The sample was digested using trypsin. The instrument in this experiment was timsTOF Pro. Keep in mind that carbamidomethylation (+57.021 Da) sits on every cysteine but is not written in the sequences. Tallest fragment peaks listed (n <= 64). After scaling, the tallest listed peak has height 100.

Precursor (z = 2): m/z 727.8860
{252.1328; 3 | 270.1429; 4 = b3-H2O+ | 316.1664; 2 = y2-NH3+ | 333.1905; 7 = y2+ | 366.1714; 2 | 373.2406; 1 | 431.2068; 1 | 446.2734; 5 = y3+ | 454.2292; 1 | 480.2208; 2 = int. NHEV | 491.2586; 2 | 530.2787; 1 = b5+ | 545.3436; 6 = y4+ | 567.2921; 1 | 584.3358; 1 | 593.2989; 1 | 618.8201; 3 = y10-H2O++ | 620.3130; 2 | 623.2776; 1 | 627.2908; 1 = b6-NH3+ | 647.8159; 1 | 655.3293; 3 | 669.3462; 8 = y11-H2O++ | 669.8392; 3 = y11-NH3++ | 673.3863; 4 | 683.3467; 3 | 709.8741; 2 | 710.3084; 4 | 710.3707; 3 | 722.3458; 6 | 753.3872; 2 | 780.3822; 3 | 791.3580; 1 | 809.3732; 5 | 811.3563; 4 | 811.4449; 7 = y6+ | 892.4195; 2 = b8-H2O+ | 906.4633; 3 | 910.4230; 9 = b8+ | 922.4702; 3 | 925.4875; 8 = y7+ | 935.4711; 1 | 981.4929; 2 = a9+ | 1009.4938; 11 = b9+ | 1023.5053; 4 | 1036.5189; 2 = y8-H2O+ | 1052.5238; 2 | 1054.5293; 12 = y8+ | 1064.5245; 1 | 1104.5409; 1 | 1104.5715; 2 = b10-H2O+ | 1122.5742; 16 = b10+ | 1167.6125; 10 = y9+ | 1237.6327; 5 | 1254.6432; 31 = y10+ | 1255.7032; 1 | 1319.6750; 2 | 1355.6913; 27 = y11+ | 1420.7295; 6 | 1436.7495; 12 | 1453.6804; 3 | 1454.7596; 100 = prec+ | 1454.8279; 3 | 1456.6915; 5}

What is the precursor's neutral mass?
1453.757 Da [(m/z − 1.00728) × 2].

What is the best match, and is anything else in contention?
VTSLENHEVLWK
Estimated confidence: very high, 99%

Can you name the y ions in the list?
y2, y3, y4, y6, y7, y8, y9, y10 and y11.